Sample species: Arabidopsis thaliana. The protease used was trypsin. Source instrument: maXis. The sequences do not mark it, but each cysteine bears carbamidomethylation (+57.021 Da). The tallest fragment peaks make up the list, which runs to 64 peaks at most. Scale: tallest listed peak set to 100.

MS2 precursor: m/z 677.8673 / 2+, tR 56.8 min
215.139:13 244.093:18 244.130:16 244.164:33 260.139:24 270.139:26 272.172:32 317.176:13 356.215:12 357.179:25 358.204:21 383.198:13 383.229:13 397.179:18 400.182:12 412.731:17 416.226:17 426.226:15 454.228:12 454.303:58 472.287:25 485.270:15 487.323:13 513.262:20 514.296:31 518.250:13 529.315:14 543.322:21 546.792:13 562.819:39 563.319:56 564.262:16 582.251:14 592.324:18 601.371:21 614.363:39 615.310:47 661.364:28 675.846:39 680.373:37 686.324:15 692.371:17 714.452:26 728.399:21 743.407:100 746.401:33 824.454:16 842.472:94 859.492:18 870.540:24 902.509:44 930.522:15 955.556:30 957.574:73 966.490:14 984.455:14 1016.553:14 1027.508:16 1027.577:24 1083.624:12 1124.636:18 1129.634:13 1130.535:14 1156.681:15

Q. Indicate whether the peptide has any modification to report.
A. No reportable modification.

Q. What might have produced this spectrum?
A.
- GVNELVEAALSPR	0.99

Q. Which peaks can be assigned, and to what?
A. [(272.17, "y2"), (357.18, "int(NEL)"), (400.18, "b4"), (412.73, "y8-H2O^2+"), (472.29, "y4"), (485.27, "a5"), (513.26, "b5"), (543.32, "y5"), (614.36, "y6"), (743.41, "y7"), (824.45, "y8-H2O"), (842.47, "y8"), (955.56, "y9")]

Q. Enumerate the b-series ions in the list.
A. b4 and b5.

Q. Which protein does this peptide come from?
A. Uncharacterized protein (C24_LOCUS7997, A0A5S9WZ03), residues 3833 to 3845; the same sequence is also encoded elsewhere (other genes: 3).